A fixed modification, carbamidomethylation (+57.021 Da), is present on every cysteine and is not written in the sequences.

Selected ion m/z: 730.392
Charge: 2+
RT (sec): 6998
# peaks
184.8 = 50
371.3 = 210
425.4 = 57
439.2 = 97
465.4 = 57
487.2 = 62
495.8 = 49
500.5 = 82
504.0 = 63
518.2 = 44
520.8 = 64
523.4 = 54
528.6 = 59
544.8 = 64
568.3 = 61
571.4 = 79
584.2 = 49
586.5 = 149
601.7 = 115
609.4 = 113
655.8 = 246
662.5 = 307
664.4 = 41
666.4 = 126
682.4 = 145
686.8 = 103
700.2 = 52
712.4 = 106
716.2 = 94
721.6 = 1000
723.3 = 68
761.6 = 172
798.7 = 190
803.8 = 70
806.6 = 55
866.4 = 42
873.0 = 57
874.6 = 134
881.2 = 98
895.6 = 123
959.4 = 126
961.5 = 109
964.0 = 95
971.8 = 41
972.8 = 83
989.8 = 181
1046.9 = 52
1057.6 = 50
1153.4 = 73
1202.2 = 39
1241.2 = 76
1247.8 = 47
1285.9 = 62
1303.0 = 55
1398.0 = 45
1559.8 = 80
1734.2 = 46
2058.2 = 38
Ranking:
  EELVDLVYKPVR - 0.99
Modifications: none
Monoisotopic mass: 1458.8082 Da
Cleavages seen: 8 of 11
Source protein: AprA (aprA, A6YCU1)
Protein's organism: Desulfonema limicola
Stretches of unproven order: L3-V4, P10-V11
Assignments: y3 +PVR (371.3), y5 +YK (662.5), y6 +V (761.6), y7 +L (874.6), y8 +D (989.8), y10++ +LV (601.7), b5 (586.5), b7 +LV (798.7), b8 +Y (961.5), b11 +KPV (1285.9), y8-H2O (971.8), y8-NH3 (972.8), b5-H2O (568.3), precursor-H2O++ (721.6)

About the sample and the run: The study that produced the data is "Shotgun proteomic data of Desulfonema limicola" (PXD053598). The sample originates from Desulfonema limicola str. Jadebusen. Proteogenomic study of substrate-dependent catabolic and regulatory networks in the sulfate-reducing family Desulfobacteraceae. This dataset covers shotgun proteomes (soluble fraction) of Desulfonema limicola grown anaerobically with different organic substrates, here butyrate and a fatty acid mix, in biological replicates. Sample conditions: strain: Jadebusen; material: cells; extract: whole-cell urea/thiourea lysate, tryptic in-solution digest (shotgun). The protease used was trypsin. The mass spectrometer used for acquisition was Bruker Daltonics amaZon series. The fragment scans are low resolution (about ±0.5 m/z).